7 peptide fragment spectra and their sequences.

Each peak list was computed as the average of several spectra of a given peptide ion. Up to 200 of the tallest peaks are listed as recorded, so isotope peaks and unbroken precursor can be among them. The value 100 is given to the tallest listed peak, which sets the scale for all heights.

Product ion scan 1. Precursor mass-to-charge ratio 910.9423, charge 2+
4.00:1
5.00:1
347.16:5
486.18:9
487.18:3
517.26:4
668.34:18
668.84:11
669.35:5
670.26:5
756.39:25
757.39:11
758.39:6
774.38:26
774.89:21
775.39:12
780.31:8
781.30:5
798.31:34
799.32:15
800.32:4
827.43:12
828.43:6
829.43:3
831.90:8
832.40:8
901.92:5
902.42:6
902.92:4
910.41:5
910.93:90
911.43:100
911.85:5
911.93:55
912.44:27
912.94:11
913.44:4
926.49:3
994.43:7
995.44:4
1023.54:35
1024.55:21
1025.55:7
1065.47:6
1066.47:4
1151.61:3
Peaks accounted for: 347.16: y3 | 517.26: y5 | 756.39: y8 | 827.43: y9 | 926.49: y10 | 1023.54: y11 | 1151.61: y12 | 668.34: y14^2+ | 774.38: y16^2+ | 831.90: y17^2+ | 486.18: b5 | 670.26: b7 | 798.31: b8 | 994.43: b10 | 1065.47: b11 | 780.31: b8-18 | 901.92: p-18^2+ | 910.93: p^2+ | 487.18: b5 13C | 668.84: y14^2+ 13C | 669.35: y14^2+ 13C2 | 757.39: y8 13C | 758.39: y8 13C2 | 774.89: y16^2+ 13C | 775.39: y16^2+ 13C2 | 781.30: b8-18 13C | 799.32: b8 13C | 800.32: b8 13C2 | 828.43: y9 13C | 829.43: y9 13C2 | 832.40: y17^2+ 13C | 902.42: p-18^2+ 13C | 902.92: p-18^2+ 13C2 | 911.43: p^2+ 13C | 911.93: p^2+ 13C2 | 912.44: p^2+ 13C3 | 995.44: b10 13C | 1024.55: y11 13C | 1025.55: y11 13C2 | 1066.47: b11 13C
Match: SADPDPSQPVAPAAAVGDR (almost certain)

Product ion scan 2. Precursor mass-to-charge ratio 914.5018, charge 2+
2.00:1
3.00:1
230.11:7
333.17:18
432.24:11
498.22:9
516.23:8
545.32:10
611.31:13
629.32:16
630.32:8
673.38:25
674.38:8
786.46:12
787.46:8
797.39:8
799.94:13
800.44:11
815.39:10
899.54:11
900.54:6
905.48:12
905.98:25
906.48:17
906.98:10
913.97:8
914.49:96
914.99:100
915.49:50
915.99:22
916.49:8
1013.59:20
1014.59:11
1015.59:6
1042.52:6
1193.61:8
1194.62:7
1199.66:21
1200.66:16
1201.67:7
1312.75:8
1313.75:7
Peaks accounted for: 333.17: y3 | 432.24: y4 | 545.32: y5 | 673.38: y6 | 786.46: y7 | 899.54: y8 | 1013.59: y9 | 1199.66: y10 | 1312.75: y11 | 799.94: y15^2+ | 230.11: b2 | 516.23: b6 | 629.32: b7 | 815.39: b8 | 1042.52: b10 | 498.22: b6-18 | 611.31: b7-18 | 797.39: b8-18 | 905.48: p-18^2+ | 905.98: p-17^2+ | 914.49: p^2+ | 630.32: b7 13C | 674.38: y6 13C | 787.46: y7 13C | 800.44: y15^2+ 13C | 900.54: y8 13C | 906.48: p-17^2+ 13C | 906.98: p-17^2+ 13C2 | 914.99: p^2+ 13C | 915.49: p^2+ 13C2 | 915.99: p^2+ 13C3 | 1014.59: y9 13C | 1015.59: y9 13C2 | 1200.66: y10 13C | 1201.67: y10 13C2 | 1313.75: y11 13C
Match: TQGTGALWNLIQLVGEK (almost certain)

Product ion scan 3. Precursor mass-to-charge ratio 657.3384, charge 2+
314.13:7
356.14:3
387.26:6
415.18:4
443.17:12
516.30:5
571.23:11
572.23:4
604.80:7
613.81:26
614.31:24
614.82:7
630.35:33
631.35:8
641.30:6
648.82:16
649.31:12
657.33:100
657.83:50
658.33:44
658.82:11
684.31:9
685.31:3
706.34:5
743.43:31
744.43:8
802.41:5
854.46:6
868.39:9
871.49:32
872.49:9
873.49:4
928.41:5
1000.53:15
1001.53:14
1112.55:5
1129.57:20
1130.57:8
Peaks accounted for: 387.26: y3 | 516.30: y4 | 630.35: y5 | 743.43: y6 | 871.49: y7 | 1000.53: y8 | 1129.57: y9 | 613.81: y10^2+ | 314.13: b3 | 443.17: b4 | 571.23: b5 | 684.31: b6 | 854.46: y7-17 | 1112.55: y9-17 | 604.80: y10-18^2+ | 415.18: a4 | 648.82: p-17^2+ | 657.33: p^2+ | 356.14: internal PEE | 572.23: b5 13C | 614.31: y10^2+ 13C | 614.82: y10^2+ 13C2 | 631.35: y5 13C | 649.31: p-17^2+ 13C | 657.83: p^2+ 13C | 658.33: p^2+ 13C2 | 658.82: p^2+ 13C3 | 685.31: b6 13C | 744.43: y6 13C | 872.49: y7 13C | 873.49: y7 13C2 | 1001.53: y8 13C | 1130.57: y9 13C
Match: SPEEQLNEVLR (almost certain)

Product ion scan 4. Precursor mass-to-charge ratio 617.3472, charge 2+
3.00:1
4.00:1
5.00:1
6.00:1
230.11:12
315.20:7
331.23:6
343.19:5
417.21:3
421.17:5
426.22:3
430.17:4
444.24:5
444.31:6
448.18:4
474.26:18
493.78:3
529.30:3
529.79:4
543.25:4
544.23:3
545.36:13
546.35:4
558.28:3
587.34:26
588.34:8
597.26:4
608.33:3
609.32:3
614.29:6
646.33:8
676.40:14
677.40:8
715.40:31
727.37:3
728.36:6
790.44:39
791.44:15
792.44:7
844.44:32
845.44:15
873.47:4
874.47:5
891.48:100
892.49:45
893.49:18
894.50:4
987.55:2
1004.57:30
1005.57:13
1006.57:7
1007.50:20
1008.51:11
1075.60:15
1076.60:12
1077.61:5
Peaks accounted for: 331.23: y3 | 444.31: y4 | 545.36: y5 | 676.40: y6 | 790.44: y7 | 891.48: y8 | 1004.57: y9 | 1075.60: y10 | 230.11: b3 | 343.19: b4 | 444.24: b5 | 558.28: b6 | 873.47: y8-18 | 874.47: y8-17 | 987.55: y9-17 | 493.78: y9-18^2+ | 529.30: y10-18^2+ | 529.79: y10-17^2+ | 426.22: b5-18 | 315.20: a4 | 608.33: p-18^2+ | 417.21: internal MTLA | 448.18: internal TNMT | 546.35: y5 13C | 677.40: y6 13C | 791.44: y7 13C | 792.44: y7 13C2 | 892.49: y8 13C | 893.49: y8 13C2 | 894.50: y8 13C3 | 1005.57: y9 13C | 1006.57: y9 13C2 | 1076.60: y10 13C | 1077.61: y10 13C2
Match: SAAITNMTLALK (almost certain)

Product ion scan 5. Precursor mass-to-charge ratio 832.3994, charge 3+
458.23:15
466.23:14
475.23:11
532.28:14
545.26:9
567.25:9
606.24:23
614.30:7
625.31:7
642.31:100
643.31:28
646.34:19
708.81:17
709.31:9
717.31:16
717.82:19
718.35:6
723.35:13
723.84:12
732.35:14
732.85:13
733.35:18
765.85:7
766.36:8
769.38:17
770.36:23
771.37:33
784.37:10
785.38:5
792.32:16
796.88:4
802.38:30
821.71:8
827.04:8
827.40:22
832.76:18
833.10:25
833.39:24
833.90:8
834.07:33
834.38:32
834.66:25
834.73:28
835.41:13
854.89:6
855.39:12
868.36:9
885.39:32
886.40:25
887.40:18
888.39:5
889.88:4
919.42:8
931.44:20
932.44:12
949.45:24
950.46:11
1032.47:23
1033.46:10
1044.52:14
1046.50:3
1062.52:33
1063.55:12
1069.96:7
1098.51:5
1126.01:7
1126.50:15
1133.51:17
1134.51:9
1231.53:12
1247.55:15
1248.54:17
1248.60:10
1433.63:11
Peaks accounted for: 458.23: y4 | 545.26: y5 | 642.31: y6 | 770.36: y7 | 885.39: y8 | 1032.47: y9 | 1133.51: y10 | 567.25: y10^2+ | 1247.55: y11 | 1433.63: y12 | 717.31: y12^2+ | 614.30: b6 | 802.38: b8 | 949.45: b9 | 1062.52: b10 | 1248.60: b11 | 868.36: y8-17 | 708.81: y12-17^2+ | 1126.01: y20-17^2+ | 784.37: b8-18 | 931.44: b9-18 | 1044.52: b10-18 | 643.31: y6 13C | 709.31: y12-17^2+ 13C | 717.82: y12^2+ 13C | 785.38: b8-18 13C | 886.40: y8 13C | 887.40: y8 13C2 | 888.39: y8 13C3 | 932.44: b9-18 13C | 950.46: b9 13C | 1033.46: y9 13C | 1126.50: y20-17^2+ 13C | 1134.51: y10 13C | 1248.54: y11 13C
Match: QVLSDASTFIWNTFDQPSPADR (almost certain)

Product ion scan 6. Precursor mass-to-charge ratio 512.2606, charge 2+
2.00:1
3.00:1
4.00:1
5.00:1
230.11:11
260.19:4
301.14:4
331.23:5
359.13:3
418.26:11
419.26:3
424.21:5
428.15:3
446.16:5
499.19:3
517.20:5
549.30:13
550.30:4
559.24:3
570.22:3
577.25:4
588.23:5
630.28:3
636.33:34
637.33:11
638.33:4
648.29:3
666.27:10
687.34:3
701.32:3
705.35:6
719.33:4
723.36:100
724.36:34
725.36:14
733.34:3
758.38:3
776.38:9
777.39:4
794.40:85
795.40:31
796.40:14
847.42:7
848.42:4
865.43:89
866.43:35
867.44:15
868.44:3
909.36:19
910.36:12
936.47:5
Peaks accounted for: 260.19: y2 | 331.23: y3 | 418.26: y4 | 549.30: y5 | 636.33: y6 | 723.36: y7 | 794.40: y8 | 865.43: y9 | 936.47: y10 | 230.11: b3 | 301.14: b4 | 705.35: y7-18 | 776.38: y8-18 | 847.42: y9-18 | 424.21: y9-18^2+ | 588.23: b7-18 | 419.26: y4 13C | 550.30: y5 13C | 637.33: y6 13C | 638.33: y6 13C2 | 724.36: y7 13C | 725.36: y7 13C2 | 777.39: y8-18 13C | 795.40: y8 13C | 796.40: y8 13C2 | 848.42: y9-18 13C | 866.43: y9 13C | 867.44: y9 13C2 | 868.44: y9 13C3
Match: SAAASSMSALK (almost certain)

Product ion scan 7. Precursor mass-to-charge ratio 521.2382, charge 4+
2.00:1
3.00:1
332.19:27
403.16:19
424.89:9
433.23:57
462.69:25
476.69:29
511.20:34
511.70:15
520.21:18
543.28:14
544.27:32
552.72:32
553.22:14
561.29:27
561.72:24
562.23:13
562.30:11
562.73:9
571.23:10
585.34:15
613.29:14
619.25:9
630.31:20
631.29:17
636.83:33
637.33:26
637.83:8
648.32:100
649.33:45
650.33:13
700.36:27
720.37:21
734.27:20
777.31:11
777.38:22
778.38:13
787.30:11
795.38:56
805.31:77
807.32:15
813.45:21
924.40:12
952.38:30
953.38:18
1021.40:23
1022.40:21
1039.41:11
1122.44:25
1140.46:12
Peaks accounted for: 332.19: y4 | 433.23: y5 | 561.29: y6 | 648.32: y7 | 795.38: y8 | 619.25: b6 | 734.27: b7 | 805.31: b8 | 403.16: b8^2+ | 952.38: b9 | 476.69: b9^2+ | 1039.41: b10 | 1140.46: b11 | 543.28: y6-18 | 544.27: y6-17 | 630.31: y7-18 | 631.29: y7-17 | 777.38: y8-18 | 787.30: b8-18 | 1021.40: b10-18 | 511.20: b10-18^2+ | 1122.44: b11-18 | 561.72: b11-18^2+ | 777.31: a8 | 511.70: b10-18^2+ 13C | 562.23: b11-18^2+ 13C | 562.30: y6 13C | 562.73: b11-18^2+ 13C2 | 649.33: y7 13C | 650.33: y7 13C2 | 778.38: y8-18 13C | 953.38: b9 13C | 1022.40: b10-18 13C
Match: TAGHHDDAFSTFFSQTGAGK (almost certain)

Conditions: The specimen is from Zea mays. Precursors were fragmented using CID.